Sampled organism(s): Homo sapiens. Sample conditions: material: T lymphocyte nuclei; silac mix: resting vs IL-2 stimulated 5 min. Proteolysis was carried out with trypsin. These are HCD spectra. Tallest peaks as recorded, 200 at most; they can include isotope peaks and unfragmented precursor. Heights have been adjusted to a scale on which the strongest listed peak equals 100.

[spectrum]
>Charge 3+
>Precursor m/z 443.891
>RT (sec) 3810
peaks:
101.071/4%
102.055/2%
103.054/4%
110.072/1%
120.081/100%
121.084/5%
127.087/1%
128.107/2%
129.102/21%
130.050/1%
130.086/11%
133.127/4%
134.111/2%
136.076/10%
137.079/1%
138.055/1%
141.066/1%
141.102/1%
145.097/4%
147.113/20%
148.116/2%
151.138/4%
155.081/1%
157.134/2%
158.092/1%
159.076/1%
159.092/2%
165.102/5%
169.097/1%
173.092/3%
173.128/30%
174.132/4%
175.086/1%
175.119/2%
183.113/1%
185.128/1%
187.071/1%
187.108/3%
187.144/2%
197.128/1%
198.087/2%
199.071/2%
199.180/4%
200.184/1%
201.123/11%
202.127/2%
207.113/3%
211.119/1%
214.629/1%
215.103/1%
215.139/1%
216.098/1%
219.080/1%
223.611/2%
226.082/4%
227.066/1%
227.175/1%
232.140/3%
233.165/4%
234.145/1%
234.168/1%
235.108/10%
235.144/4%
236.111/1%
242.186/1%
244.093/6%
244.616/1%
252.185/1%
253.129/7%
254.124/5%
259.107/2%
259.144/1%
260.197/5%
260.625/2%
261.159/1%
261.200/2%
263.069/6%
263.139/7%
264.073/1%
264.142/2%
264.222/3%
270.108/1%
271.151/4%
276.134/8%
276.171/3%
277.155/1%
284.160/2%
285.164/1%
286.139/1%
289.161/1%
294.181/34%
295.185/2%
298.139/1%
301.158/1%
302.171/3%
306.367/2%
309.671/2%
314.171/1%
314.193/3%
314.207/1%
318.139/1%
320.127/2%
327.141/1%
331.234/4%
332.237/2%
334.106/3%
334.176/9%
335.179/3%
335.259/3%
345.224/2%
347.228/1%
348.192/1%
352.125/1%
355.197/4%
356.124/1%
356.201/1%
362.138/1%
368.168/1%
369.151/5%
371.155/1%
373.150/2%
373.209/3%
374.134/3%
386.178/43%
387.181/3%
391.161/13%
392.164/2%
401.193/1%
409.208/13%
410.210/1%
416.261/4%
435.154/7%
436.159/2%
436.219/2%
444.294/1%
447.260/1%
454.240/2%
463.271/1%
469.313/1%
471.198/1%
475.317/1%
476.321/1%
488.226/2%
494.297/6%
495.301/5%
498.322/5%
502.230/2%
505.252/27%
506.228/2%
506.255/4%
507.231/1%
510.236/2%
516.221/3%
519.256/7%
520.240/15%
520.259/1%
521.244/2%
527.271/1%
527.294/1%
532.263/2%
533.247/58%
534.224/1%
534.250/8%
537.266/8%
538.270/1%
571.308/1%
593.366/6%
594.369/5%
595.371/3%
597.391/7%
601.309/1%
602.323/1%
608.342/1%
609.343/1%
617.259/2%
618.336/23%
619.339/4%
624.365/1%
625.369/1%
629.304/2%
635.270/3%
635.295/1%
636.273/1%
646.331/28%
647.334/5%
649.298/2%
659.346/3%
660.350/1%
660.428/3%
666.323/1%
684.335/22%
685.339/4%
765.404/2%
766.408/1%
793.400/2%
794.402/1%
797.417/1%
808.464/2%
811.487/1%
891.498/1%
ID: NRDFLFQDFK (0.99)
Molecular formula: C62H88N16O17 | Calculated mass: 1328.6513 Da | Matched intensity: 60% | Cleavages seen: 8 of 9 | Protein: Unconventional myosin-Ig (MYO1G, B0I1T2) | Protein positions: 535-544 | Organism: Homo sapiens | Observed mass: 1328.651 Da
Peak assignments:
| m/z | ion |
|---|---|
| 147.113 | y1+ |
| 294.181 | y2+ |
| 409.208 | y3+ |
| 537.266 | y4+ |
| 684.335 | y5+ |
| 797.417 | y6+ |
| 271.151 | b2+ |
| 386.178 | b3+ |
| 533.247 | b4+ |
| 646.331 | b5+ |
| 793.400 | b6+ |
| 129.102 | y1-H2O+ |
| 130.086 | y1-NH3+ |
| 276.171 | y2-H2O+ |
| 277.155 | y2-NH3+ |
| 519.256 | y4-H2O+ |
| 520.240 | y4-NH3+ |
| 260.625 | y4-NH3++ |
| 666.323 | y5-H2O+ |
| 254.124 | b2-NH3+ |
| 368.168 | b3-H2O+ |
| 369.151 | b3-NH3+ |
| 516.221 | b4-NH3+ |
| 629.304 | b5-NH3+ |
| 510.236 | b8-NH3++ |
| 505.252 | a4+ |
| 618.336 | a5+ |
| 765.404 | a6+ |
| 216.098 | int. QD-CO |
| 233.165 | int. FL-CO |
| 244.093 | int. QD |
| 261.159 | int. FL |
| 276.134 | int. FQ |
| 391.161 | int. FQD |
| 101.071 | immonium Q |
| 120.081 | immonium F |
| 121.084 | immonium F iso1 |
| 148.116 | y1+ iso1 |
| 234.168 | int. FL-CO iso1 |
| 295.185 | y2+ iso1 |
| 387.181 | b3+ iso1 |
| 392.164 | int. FQD iso1 |
| 410.210 | y3+ iso1 |
| 506.255 | a4+ iso1 |
| 520.259 | y4-H2O+ iso1 |
| 521.244 | y4-NH3+ iso1 |
| 534.250 | b4+ iso1 |
| 538.270 | y4+ iso1 |
| 619.339 | a5+ iso1 |
| 647.334 | b5+ iso1 |
| 685.339 | y5+ iso1 |
| 766.408 | a6+ iso1 |
| 794.402 | b6+ iso1 |